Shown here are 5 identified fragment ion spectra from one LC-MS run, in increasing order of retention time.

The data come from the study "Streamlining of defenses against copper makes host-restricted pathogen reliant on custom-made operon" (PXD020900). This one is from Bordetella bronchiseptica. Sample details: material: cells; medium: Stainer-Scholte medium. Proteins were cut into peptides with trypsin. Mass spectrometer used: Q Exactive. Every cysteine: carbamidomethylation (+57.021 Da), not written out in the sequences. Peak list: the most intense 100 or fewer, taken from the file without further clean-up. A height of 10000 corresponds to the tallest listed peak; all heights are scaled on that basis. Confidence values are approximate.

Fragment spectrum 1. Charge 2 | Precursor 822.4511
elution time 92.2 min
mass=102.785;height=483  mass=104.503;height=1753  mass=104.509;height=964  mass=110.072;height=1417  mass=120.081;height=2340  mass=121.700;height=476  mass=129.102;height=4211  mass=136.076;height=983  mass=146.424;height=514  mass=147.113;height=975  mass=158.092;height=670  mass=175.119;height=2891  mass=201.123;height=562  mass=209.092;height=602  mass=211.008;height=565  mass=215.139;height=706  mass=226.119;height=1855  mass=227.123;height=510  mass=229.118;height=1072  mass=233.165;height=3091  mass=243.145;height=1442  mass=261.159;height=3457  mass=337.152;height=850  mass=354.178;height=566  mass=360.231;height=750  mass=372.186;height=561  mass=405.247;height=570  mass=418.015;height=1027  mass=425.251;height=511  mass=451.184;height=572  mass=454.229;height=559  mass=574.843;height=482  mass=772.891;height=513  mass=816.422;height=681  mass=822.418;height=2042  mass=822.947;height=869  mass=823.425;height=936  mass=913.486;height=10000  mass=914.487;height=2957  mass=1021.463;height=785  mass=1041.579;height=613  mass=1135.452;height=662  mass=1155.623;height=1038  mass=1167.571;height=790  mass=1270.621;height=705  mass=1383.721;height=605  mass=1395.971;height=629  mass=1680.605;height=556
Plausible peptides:
1) FIVENKPGAAGNIGTR	highly likely
Mass error: +5.2 ppm
Backbone bonds with an ion: 7 of 15
Ions assigned:
913.486,y10
261.159,b2
233.165,a2
914.487,y10 13C
175.119,y1
120.081,immonium F
226.119,internal PGA
243.145,b2-H2O
229.118,internal VE
1155.623,y12
360.231,b3
816.422,y9
158.092,y1-NH3
1041.579,y11
1383.721,y14
354.178,internal PGAAG
201.123,internal VE-CO
372.186,internal ENK
227.123,internal PGA 13C

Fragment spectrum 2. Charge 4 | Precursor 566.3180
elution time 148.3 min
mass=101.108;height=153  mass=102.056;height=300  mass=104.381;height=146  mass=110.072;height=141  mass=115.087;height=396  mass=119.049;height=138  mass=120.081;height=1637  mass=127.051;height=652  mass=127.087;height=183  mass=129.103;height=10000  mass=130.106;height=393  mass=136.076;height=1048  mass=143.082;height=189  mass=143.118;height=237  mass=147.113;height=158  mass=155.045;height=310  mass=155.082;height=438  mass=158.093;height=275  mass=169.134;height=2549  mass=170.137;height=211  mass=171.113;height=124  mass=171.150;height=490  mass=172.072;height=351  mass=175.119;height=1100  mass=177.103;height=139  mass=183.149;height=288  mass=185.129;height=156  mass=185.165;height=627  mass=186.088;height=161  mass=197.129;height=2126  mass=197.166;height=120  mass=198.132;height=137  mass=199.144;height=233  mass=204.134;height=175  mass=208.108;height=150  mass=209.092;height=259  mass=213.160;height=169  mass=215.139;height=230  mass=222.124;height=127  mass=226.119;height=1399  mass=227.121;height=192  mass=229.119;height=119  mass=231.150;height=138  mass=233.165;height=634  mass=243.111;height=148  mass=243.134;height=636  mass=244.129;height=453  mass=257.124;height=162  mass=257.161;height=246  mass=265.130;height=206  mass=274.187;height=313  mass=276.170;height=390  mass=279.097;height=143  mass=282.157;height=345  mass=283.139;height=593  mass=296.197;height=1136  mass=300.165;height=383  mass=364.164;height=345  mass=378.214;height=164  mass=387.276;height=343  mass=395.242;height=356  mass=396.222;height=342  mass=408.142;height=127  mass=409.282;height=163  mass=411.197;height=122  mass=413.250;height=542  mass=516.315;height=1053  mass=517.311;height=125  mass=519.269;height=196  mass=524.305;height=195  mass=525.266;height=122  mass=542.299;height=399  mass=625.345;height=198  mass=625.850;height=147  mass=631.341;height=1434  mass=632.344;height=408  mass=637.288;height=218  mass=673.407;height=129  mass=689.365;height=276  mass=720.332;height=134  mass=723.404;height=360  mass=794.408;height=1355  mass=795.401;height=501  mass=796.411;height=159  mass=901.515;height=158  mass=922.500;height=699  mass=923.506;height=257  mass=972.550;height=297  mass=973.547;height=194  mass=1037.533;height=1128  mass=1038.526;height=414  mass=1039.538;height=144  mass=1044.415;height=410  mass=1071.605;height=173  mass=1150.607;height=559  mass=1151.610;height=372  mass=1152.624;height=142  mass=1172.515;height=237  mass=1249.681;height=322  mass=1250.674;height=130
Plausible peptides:
1) GNKIEFKPVVIDKYDEIVR	almost certain
Mass error: +0.4 ppm
Backbone bonds with an ion: 16 of 18
Ions assigned:
120.081,immonium F
631.341,y5
794.408,y6
296.197,internal PVV
1037.533,y8
175.119,y1
516.315,y4
136.076,immonium Y
922.500,y7
283.139,b3-NH3
1150.607,y9
413.250,b4
632.344,y5 13C
542.299,b5
300.165,b3
1151.610,y9 13C
723.404,y12²⁺
395.242,b4-H2O
172.072,b2
282.157,b3-H2O
387.276,y3
396.222,b4-NH3
1249.681,y10
274.187,y2
155.045,b2-NH3
102.056,immonium E
689.365,b6
158.093,y1-NH3
923.506,y7 13C
257.161,y2-NH3
625.345,y10²⁺
519.269,y8²⁺
524.305,internal PVVID
409.282,internal PVVI
101.108,immonium K
625.850,y10²⁺ 13C
1250.674,y10 13C
408.142,internal YDE
525.266,b5-NH3

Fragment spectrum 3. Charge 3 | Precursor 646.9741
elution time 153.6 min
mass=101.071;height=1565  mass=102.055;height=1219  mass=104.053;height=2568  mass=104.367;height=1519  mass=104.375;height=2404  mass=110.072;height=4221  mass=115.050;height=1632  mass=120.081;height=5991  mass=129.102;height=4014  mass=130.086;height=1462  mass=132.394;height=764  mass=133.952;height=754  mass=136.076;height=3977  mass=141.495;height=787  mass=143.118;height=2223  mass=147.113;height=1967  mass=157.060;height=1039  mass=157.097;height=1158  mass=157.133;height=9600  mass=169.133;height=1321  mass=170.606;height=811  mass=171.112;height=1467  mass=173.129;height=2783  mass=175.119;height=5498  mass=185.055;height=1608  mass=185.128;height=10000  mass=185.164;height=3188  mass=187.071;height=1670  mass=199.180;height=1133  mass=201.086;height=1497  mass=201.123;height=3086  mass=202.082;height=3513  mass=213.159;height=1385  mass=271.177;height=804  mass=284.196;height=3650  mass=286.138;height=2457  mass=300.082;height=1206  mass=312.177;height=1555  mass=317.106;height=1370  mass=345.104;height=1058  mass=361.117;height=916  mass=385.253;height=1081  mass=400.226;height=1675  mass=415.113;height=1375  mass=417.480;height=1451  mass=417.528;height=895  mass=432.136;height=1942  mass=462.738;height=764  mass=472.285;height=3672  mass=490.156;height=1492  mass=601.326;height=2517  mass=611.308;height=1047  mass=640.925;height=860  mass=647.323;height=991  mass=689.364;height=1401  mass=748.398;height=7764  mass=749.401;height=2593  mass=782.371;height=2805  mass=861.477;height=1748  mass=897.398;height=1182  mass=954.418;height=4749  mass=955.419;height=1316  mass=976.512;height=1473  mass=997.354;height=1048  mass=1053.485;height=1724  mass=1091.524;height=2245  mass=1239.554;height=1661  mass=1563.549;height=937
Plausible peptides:
1) ALVLGDMGEVGDNGPAMHR	almost certain
Mass error: -4.3 ppm
Backbone bonds with an ion: 10 of 18
Ions assigned:
185.128,b2
157.133,a2
175.119,y1
954.418,y9
110.072,immonium H
284.196,b3
782.371,y7
104.053,immonium M
286.138,internal LGD
1053.485,y10
1239.554,y12
312.177,y2
955.419,y9 13C
102.055,immonium E
897.398,y8
611.308,y5
361.117,internal GDMG

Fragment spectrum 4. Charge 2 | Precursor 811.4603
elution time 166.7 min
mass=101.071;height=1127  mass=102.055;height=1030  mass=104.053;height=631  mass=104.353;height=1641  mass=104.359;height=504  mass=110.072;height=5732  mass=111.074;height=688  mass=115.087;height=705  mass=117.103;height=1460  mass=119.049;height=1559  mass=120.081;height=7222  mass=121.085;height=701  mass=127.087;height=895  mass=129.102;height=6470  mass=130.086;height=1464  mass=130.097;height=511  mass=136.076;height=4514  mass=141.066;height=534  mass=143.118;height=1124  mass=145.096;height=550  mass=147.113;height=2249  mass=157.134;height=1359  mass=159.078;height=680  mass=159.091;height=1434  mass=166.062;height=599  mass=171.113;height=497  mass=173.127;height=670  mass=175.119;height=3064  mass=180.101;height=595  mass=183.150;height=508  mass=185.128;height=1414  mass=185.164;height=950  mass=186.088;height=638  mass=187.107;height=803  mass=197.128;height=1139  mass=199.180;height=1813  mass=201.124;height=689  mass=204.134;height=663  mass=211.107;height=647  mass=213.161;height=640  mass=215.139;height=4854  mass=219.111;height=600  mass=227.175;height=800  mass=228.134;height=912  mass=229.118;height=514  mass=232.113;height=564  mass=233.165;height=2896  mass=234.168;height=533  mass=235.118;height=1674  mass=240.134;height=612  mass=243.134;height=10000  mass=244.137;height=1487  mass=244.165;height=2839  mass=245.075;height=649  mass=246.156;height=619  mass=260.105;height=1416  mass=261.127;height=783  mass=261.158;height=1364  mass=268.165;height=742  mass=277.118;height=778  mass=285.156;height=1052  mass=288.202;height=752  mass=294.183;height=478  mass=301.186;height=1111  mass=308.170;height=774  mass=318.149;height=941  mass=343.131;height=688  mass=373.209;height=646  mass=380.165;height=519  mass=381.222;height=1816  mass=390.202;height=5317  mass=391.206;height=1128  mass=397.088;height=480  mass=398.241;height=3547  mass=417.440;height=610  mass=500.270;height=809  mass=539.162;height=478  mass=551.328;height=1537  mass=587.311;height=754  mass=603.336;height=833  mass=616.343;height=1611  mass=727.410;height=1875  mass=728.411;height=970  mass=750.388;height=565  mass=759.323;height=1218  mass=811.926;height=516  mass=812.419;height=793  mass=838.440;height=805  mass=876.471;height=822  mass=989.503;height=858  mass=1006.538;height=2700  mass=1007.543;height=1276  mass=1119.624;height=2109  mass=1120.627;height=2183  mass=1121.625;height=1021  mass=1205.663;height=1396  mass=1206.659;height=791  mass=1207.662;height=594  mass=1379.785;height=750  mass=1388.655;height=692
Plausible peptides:
1) LEFIINNNIGIHPK	almost certain
Mass error: +4.5 ppm
Backbone bonds with an ion: 8 of 13
Ions assigned:
243.134,b2
120.081,immonium F
129.102,y1-H2O
110.072,immonium H
390.202,b3
215.139,a2
398.241,internal NIGI
244.165,y2
1006.538,y9
147.113,y1
1120.627,y10 13C
1119.624,y10
381.222,y3
551.328,y5
244.137,b2 13C
130.086,y1-NH3
1007.543,y9 13C
391.206,b3 13C
285.156,internal NIG
102.055,immonium E
1121.625,y10 13C2
989.503,y9-NH3
308.170,internal GIH
1379.785,y12
121.085,immonium F 13C
111.074,immonium H 13C

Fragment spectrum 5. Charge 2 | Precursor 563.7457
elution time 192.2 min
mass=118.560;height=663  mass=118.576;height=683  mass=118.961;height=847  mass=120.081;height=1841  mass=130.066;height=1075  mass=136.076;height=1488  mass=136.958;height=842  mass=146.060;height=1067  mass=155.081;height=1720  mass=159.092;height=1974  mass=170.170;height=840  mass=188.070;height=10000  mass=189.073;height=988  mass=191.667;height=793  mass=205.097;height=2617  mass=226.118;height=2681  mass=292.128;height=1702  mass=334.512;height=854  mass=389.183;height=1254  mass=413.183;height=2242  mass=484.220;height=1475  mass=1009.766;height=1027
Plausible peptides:
1) [-17.0265]-QFPGAYSTSW	highly likely
Mass error: +0.1 ppm
Backbone bonds with an ion: 4 of 9
Ions assigned:
226.118,internal PGA
205.097,y1
413.183,b4
159.092,immonium W
120.081,immonium F
292.128,y2
136.076,immonium Y
484.220,b5
389.183,internal PGAY